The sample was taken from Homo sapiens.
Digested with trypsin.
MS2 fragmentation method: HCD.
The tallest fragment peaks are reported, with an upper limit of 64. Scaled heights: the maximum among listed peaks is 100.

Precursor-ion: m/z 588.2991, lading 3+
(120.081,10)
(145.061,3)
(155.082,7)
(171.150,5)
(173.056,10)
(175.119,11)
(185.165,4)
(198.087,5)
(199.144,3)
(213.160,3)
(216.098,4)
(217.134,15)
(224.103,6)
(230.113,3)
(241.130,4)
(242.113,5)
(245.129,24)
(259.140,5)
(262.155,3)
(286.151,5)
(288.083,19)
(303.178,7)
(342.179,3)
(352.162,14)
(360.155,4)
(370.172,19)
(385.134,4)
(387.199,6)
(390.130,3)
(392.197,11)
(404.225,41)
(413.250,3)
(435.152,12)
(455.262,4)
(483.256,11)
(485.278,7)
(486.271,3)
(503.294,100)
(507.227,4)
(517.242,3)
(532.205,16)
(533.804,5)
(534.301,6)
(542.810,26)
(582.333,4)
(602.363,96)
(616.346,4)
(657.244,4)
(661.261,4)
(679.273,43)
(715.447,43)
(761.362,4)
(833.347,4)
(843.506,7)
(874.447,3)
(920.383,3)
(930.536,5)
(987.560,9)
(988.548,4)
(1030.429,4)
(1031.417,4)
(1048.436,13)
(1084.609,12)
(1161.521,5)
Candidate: N[Deamidated]GDPFFPGSQLVVTQR
Confidence in the match: very strong, 99%
Competing matches: nothing close
Modified residues: deamidation on N1; Elemental formula: C79H119N21O25; Calculated monoisotopic mass: 1761.8686 Da; Precursor mass error: +3.9 ppm; Bonds covered: 14 of 15; Protein match: Doublecortin domain-containing protein 2B (DCDC2B, A2VCK2); Stretches of unproven order: N1-G2
What each peak is:
(120.081,10) "imm. F"
(145.061,3) "a2"
(155.082,7) "PG internal"
(171.150,5) "VV-CO internal"
(173.056,10) "b2"
(175.119,11) "y1"
(185.165,4) "LV-CO internal"
(198.087,5) "SQ-H2O internal"
(199.144,3) "VV internal"
(213.160,3) "LV internal"
(216.098,4) "SQ internal"
(217.134,15) "PF-CO internal"
(224.103,6) "PGS-H2O internal"
(230.113,3) "TQ internal"
(241.130,4) "n/a"
(242.113,5) "PGS internal"
(245.129,24) "PF internal"
(259.140,5) "n/a"
(262.155,3) "n/a"
(286.151,5) "y2-NH3"
(288.083,19) "b3"
(303.178,7) "y2"
(342.179,3) "n/a"
(352.162,14) "n/a"
(360.155,4) "DPF internal"
(370.172,19) "PGSQ internal"
(385.134,4) "b4"
(387.199,6) "y3-NH3"
(390.130,3) "n/a"
(392.197,11) "PFF internal"
(404.225,41) "y3"
(413.250,3) "y7-H2O^2"
(435.152,12) "n/a"
(455.262,4) "n/a"
(483.256,11) "PGSQL internal"
(485.278,7) "n/a"
(486.271,3) "y4-NH3"
(503.294,100) "y4"
(507.227,4) "DPFF internal"
(517.242,3) "n/a"
(532.205,16) "b5"
(533.804,5) "y10-H2O^2"
(534.301,6) "y10-NH3^2"
(542.810,26) "y10^2"
(582.333,4) "n/a"
(602.363,96) "y5"
(616.346,4) "y11^2"
(657.244,4) "n/a"
(661.261,4) "b6-H2O"
(679.273,43) "b6"
(715.447,43) "y6"
(761.362,4) "n/a"
(833.347,4) "b8"
(843.506,7) "y7"
(874.447,3) "n/a"
(920.383,3) "b9"
(930.536,5) "y8"
(987.560,9) "y9"
(988.548,4) "n/a"
(1030.429,4) "b10-H2O"
(1031.417,4) "b10-NH3"
(1048.436,13) "b10"
(1084.609,12) "y10"
(1161.521,5) "b11"